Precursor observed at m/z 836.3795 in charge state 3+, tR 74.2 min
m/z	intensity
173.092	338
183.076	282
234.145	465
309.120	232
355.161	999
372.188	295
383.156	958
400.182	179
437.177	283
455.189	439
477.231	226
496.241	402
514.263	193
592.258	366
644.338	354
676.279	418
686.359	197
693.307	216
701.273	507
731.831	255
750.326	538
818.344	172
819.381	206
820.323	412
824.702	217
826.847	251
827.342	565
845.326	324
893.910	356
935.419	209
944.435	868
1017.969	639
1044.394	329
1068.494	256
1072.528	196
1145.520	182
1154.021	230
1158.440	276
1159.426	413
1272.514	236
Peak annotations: 514.263 y4; 1072.528 y9; 893.910 y15^2+; 944.435 y16^2+; 1017.969 y17^2+; 1068.494 y18^2+; 1154.021 y20^2+; 1145.520 y20-NH3^2+; 183.076 b2-H2O; 455.189 b5-H2O; 173.092 a2
Candidate: EAGNTFTC[+45.9877]SVLHEGLHNHHTEK (0.90)
Molecular formula: C105H159N33O35S2
Theoretical neutral mass: 2506.1118 Da
Precursor mass error: +2.0 ppm
Bond coverage: 7 of 21
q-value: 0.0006
Residues whose order the peaks leave open: E1-A2, G3-N4, C8-E13, G14-H18, H19-K22

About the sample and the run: Material from Homo sapiens was analysed. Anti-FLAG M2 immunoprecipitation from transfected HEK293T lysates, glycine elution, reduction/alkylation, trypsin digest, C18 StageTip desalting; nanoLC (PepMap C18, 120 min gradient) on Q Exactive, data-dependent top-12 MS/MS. Experimental condition: strain: HEK293T; material: cells (anti-FLAG immunoprecipitate); time: 48 h after transfection. The protease used was trypsin. Acquisition details: instrument Q Exactive, fragmentation HCD.